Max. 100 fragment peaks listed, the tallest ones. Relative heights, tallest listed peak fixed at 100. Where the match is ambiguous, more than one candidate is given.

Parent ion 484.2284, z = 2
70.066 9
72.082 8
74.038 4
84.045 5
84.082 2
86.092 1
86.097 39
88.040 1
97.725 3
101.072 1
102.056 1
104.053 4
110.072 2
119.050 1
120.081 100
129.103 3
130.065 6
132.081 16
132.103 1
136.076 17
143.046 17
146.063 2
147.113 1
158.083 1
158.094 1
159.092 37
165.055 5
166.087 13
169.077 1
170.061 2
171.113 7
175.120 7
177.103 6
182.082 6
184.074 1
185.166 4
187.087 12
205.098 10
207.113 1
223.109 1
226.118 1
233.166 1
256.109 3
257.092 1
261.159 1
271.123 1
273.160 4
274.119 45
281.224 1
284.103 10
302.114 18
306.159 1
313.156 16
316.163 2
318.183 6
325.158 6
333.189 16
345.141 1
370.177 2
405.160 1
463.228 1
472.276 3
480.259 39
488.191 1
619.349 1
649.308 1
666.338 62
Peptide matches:
#1 DWWFGTR [moderate, 70%]
Peak assignments: 88.040 (a1) | 120.081 (immonium F) | 158.094 (y1-NH3) | 159.092 (immonium W) | 175.120 (y1) | 177.103 (int FG-CO) | 205.098 (int FG) | 274.119 (a2) | 284.103 (b2-H2O) | 302.114 (b2) | 316.163 (y3-NH3) | 325.158 (y5-NH3++) | 333.189 (y3) | 463.228 (y4-NH3) | 480.259 (y4) | 488.191 (b3) | 649.308 (y5-NH3) | 666.338 (y5)

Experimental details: Origin (species): Nematostella vectensis. Digestion of the proteins employed trypsin. These are HCD spectra acquired on Q Exactive.